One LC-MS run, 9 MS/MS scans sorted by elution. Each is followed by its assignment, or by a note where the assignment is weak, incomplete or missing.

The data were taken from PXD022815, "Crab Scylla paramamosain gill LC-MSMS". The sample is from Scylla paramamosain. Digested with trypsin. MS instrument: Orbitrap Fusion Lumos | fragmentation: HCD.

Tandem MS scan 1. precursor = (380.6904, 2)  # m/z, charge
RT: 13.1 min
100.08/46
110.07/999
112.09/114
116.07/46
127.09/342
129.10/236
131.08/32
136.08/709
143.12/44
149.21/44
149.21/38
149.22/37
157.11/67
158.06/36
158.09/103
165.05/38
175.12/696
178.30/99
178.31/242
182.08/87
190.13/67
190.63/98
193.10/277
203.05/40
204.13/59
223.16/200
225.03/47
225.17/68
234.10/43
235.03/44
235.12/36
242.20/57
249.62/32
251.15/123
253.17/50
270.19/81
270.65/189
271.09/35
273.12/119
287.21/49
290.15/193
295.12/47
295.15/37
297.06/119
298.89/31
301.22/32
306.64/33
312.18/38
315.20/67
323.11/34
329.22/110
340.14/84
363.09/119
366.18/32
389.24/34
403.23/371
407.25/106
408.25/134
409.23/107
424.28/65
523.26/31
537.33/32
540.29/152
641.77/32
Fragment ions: no ion series assigned
Sequence: unidentified

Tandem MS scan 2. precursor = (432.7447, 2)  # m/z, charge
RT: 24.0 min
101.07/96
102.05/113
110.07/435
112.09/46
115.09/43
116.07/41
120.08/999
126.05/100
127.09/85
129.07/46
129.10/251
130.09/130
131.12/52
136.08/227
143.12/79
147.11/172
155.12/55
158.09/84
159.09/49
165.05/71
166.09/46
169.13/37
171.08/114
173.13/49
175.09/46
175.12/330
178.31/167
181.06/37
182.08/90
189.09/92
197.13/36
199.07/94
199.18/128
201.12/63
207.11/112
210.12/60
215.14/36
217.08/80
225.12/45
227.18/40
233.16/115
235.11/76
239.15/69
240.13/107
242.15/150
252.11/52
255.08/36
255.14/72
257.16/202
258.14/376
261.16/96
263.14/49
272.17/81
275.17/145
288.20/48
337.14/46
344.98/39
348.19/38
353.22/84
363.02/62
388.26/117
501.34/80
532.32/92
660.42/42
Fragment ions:
147.11 y1 +K
275.17 y2 +Q
388.26 y3 +I
501.34 y4 +L
217.08 b2 +ES
129.10 y1-H2O
130.09 y1-NH3
257.16 y2-H2O
258.14 y2-NH3
199.07 b2-H2O
102.05 a1
189.09 a2
348.19 SFL internal
101.07 Imm-Q
120.08 Imm-F
Sequence: ESFLIQK
Certainty: likely, 80%
Competing matches: nothing close

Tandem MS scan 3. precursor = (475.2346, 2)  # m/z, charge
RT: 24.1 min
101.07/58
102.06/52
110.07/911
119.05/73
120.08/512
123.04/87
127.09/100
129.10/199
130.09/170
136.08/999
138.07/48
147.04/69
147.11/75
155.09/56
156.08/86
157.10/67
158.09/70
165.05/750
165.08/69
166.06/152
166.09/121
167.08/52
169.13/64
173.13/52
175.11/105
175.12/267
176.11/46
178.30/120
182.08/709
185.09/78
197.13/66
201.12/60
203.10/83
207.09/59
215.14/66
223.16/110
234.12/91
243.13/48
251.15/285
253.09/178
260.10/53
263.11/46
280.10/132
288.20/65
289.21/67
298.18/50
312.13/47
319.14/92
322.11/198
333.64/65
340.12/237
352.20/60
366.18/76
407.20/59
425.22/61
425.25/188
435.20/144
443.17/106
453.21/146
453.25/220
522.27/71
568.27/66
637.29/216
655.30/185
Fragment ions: no ion series assigned
Sequence: no peptide assigned

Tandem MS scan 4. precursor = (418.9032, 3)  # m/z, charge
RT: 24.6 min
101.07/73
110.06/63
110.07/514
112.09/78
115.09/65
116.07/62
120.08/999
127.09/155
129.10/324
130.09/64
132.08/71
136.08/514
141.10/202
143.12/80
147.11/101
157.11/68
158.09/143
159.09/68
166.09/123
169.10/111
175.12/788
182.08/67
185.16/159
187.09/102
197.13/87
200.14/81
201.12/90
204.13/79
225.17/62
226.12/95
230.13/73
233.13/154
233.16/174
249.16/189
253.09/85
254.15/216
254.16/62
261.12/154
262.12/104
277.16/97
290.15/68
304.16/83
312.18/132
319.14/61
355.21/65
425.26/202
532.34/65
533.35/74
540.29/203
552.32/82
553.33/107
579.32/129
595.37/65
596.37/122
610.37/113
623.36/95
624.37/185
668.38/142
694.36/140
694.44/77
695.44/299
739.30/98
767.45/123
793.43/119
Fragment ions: no ion series assigned
Sequence: no peptide assigned

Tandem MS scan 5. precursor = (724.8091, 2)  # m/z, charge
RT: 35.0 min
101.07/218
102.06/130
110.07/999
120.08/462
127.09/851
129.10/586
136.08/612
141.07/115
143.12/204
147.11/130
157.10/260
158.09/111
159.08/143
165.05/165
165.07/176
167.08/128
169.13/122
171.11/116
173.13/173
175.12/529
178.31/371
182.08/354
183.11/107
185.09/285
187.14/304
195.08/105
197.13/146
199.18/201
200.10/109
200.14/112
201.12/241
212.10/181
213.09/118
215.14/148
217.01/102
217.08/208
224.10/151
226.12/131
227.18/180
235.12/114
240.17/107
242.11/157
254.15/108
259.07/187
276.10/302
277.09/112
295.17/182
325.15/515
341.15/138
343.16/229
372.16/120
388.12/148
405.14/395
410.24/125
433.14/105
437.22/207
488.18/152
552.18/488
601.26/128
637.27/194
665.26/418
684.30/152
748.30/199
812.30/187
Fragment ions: no ion series assigned
Sequence: unidentified

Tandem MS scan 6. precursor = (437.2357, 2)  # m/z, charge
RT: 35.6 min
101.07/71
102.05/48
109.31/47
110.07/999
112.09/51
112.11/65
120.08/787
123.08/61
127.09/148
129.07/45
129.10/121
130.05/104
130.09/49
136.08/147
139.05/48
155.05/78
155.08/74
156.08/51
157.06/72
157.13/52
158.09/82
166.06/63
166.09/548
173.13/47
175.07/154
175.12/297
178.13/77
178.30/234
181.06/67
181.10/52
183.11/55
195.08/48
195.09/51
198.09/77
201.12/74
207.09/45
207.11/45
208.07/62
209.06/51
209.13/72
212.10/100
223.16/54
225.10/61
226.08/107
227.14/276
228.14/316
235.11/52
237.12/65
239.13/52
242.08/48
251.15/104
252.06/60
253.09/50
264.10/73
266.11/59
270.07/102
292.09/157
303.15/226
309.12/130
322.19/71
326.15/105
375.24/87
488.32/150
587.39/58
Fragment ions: no ion series assigned
Sequence: unidentified

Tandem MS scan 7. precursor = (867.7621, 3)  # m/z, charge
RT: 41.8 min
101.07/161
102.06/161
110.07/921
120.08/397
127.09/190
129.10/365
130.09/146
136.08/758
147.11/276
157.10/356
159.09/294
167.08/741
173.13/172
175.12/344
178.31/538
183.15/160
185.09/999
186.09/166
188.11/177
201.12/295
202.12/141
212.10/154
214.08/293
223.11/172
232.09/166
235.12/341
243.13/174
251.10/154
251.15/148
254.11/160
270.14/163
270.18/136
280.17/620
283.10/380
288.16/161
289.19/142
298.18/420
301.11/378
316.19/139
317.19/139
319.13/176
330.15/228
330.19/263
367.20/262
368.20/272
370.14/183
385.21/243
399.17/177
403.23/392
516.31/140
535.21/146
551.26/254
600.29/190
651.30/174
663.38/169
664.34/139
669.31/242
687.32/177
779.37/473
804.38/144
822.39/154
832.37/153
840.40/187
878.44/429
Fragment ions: no ion series assigned
Sequence: unassigned

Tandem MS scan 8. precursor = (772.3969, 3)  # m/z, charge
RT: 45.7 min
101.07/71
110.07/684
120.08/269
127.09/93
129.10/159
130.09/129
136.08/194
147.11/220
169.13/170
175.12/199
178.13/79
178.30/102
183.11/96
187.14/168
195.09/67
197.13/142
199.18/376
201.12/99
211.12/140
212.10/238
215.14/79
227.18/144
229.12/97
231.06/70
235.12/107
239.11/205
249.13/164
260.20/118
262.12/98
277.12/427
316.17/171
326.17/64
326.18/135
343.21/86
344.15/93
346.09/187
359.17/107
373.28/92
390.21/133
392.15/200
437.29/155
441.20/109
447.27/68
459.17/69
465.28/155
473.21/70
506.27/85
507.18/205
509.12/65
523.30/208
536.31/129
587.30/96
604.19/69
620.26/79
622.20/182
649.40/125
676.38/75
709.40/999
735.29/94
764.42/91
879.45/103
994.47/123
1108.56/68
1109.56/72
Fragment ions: no ion series assigned
Sequence: none found

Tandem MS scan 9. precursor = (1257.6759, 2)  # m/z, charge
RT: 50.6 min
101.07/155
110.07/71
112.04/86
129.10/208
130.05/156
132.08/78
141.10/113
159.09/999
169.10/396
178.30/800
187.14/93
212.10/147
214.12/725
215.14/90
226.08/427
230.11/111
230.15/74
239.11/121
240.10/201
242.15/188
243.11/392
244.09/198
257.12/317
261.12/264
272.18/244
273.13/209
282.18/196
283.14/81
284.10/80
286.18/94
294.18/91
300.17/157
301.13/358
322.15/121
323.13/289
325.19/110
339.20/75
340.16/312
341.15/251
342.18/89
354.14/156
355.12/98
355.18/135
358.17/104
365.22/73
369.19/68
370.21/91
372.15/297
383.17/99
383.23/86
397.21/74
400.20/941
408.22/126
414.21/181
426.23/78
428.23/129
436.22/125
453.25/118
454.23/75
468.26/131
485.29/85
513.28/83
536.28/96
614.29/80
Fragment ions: no ion series assigned
Sequence: no reliable match